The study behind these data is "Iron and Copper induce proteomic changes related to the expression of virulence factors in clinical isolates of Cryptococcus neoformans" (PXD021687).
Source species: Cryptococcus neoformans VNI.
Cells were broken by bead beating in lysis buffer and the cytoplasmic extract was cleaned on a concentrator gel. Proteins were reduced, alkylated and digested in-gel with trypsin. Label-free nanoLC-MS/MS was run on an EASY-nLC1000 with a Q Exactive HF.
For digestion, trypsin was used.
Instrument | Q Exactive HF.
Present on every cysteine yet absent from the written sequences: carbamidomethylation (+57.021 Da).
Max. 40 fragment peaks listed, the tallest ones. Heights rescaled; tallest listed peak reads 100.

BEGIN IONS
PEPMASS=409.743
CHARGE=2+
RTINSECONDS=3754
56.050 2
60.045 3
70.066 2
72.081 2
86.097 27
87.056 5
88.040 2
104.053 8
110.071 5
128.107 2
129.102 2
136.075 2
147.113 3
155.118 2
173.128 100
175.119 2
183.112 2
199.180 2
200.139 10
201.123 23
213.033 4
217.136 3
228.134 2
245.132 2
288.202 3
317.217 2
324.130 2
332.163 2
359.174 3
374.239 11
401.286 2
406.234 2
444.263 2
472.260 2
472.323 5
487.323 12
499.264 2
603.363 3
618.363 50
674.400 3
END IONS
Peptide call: SIMLGGLK
Estimated confidence: 99%
Mods: none
Formula: C36H67N9O10S
Calculated monoisotopic mass: 817.4732 Da
Protein match: glutamine--fructose-6-phosphate transaminase (isomerizing) (CNAG_01164, J9VNJ0)
Protein positions: 375-382
Species: Cryptococcus neoformans
Order taken from the database: S1-I2, G6-L7
Explained peaks: 60.05 [a1], 86.10 [immonium L/I], 104.05 [immonium M], 129.10 [y1-H2O], 147.11 [y1], 173.13 [a2], 183.11 [b2-H2O], 201.12 [b2], 217.14 [int(IM-CO)], 228.13 [int(LGG)], 245.13 [int(IM)], 317.22 [y3], 332.16 [b3], 359.17 [int(MLGG)], 374.24 [y4], 487.32 [y5], 618.36 [y6]